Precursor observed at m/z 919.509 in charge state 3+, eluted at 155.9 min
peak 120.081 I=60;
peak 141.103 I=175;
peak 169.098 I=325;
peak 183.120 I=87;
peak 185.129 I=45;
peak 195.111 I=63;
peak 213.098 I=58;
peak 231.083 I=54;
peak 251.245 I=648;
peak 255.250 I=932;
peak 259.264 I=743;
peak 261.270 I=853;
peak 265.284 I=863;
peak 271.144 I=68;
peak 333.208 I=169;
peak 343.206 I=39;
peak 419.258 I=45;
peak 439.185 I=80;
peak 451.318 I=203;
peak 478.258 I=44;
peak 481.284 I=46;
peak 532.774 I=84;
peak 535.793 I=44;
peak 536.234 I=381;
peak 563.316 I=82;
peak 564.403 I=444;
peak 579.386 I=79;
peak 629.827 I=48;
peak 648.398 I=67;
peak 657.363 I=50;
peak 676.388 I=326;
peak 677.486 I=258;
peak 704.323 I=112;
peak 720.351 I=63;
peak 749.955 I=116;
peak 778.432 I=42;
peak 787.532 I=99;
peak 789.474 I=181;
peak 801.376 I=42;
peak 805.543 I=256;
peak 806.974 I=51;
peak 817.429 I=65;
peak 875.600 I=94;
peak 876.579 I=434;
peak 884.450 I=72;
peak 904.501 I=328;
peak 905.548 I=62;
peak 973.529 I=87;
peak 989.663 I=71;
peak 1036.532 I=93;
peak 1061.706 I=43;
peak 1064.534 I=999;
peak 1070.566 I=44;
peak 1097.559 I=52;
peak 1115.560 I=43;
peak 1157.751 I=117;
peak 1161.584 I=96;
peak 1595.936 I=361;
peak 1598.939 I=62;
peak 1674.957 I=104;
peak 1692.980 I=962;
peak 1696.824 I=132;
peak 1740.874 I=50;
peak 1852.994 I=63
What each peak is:
m/z 451.318: y_1
m/z 564.403: y_2
m/z 677.486: y_3
m/z 805.543: y_4
m/z 876.579: y_5
m/z 989.663: y_6
m/z 1157.751: y_8
m/z 579.386: y_8^2+
m/z 1595.936: y_12
m/z 1692.980: y_13
m/z 1852.994: y_14
m/z 419.258: b_1
m/z 563.316: b_3
m/z 676.388: b_4
m/z 789.474: b_5
m/z 904.501: b_6
m/z 1064.534: b_7
m/z 1161.584: b_8
m/z 1696.824: b_13
m/z 787.532: y_4-H2O
m/z 1674.957: y_13-H2O
m/z 648.398: a_4
m/z 1036.532: a_7
m/z 141.103: PA-CO internal
m/z 169.098: PA internal
m/z 185.129: AI internal
m/z 195.111: PP internal
m/z 536.234: PPPED internal
Possible sequences: {"[TMTpro]-NGSLLDC[Carbamidomethyl]PPPEDPAIAQLLK[TMTpro]": 0.99}
Mods: a TMTpro tag on the N-terminus, carbamidomethylation on C7 and a TMTpro tag on K20 | Formula: C110[13C]14H204N26[15N]4O37S | Backbone bonds with an ion: 15 of 19 | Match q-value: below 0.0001 | Stretches of unproven order: G2-S3, P9-D12

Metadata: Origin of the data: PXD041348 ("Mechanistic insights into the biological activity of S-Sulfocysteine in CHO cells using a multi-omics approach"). Sample: Cricetulus griseus. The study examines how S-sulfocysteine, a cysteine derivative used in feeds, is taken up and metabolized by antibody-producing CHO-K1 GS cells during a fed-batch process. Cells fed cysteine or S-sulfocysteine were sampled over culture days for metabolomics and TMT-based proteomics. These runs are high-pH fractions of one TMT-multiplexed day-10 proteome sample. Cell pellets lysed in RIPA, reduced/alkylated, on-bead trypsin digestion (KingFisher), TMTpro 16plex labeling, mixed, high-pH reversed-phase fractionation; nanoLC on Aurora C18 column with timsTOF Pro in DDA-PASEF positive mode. Sample details: run type: fraction series; strain: CHO-K1 GS; material: cells; extract: tryptic peptides, high pH reversed-phase fraction; fraction: fraction 3. Digestion: trypsin. For these measurements the instrument was timsTOF Pro.